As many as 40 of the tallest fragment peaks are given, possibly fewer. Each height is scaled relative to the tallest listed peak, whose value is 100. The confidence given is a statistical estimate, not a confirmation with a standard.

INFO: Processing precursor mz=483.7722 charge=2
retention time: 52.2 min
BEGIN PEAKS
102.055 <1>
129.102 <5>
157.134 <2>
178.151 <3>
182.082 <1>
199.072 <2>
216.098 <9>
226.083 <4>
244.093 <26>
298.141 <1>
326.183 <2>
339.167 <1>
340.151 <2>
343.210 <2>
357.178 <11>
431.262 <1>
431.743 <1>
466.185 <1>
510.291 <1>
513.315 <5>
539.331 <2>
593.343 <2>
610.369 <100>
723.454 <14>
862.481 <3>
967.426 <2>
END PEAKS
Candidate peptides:
* NELPGLPRA - 99%
Chemical formula: C42H71N13O13; Precursor mass error: +0.4 ppm; Measured neutral mass: 965.530 Da
Assigned peaks:
610.369: y6+
244.093: b2+
723.454: y7+
357.178: b3+
216.098: a2+
513.315: y5+
226.083: b2-H2O+
340.151: b3-NH3+
343.210: y3+
593.343: y6-NH3+
326.183: y3-NH3+
339.167: b3-H2O+
102.055: imm E

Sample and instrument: The material is from Homo sapiens. Conditions of this sample: strain: HCT116; material: colon cancer cells. There was no protease digestion in this experiment. The instrument was Orbitrap Fusion Lumos.